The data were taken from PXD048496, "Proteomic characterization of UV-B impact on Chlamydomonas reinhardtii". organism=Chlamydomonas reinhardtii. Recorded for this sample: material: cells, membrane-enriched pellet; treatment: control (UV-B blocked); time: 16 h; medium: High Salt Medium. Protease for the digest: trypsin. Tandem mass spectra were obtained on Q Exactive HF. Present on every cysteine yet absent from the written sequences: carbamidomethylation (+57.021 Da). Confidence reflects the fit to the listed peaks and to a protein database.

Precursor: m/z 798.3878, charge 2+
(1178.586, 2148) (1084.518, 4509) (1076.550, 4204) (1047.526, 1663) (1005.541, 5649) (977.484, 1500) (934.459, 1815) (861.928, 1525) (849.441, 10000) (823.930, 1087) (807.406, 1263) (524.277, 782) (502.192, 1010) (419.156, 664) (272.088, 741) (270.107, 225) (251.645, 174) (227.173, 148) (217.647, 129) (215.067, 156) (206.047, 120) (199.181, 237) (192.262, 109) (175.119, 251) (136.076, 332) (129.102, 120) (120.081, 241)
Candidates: {"[+27.9949]-EGGFTAGVPLDTFTR": "90%"}
Modified residues: formylation on the N-terminus | Calculated mass: 1594.7627 Da | Error: -1.1 ppm | Bond coverage: 7 of 14 | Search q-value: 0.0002
Assignments: 849.44 is y7+ | 1005.54 is y9+ | 502.19 is b5-H2O+ | 524.28 is y4+ | 272.09 is b3+ | 419.16 is b4+ | 175.12 is y1+ | 120.08 is imm F | 215.07 is b2+